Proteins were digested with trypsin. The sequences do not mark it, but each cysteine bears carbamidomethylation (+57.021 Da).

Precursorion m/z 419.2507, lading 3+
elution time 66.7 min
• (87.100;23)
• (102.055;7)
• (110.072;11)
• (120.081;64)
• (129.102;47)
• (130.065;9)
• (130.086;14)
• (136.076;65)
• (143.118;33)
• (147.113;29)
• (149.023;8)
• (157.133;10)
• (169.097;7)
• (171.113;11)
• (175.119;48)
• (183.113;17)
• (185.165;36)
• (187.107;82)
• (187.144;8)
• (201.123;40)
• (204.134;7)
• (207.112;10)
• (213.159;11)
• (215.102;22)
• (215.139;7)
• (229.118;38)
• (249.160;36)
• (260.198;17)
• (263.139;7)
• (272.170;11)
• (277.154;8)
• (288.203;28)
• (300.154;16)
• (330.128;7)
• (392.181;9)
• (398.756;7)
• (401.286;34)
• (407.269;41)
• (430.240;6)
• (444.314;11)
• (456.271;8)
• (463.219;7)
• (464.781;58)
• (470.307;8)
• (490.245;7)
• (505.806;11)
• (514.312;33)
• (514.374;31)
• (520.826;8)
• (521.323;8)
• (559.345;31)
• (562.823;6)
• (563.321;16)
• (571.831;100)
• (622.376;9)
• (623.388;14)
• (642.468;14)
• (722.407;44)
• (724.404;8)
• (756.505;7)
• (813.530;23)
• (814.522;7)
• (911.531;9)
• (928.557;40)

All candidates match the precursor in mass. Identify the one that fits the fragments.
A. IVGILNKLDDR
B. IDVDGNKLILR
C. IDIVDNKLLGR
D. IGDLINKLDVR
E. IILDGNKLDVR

Best fit: B

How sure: 99%
Peak identities: y1 175.12 | internal DV-28 187.11 | a2 201.12 | internal DV 215.10 | b2 229.12 | y2 288.20 | internal DVD 330.13 | y7-17^2 398.76 | y3 401.29 | y7^2 407.27 | y8-17^2 456.27 | y8^2 464.78 | y9-17^2 505.81 | y9^2 514.31 | y4 514.37 | y10-18^2 562.82 | y10-17^2 563.32 | y10^2 571.83 | y5 642.47 | y6 756.51 | y7 813.53 | y8-17 911.53 | y8 928.56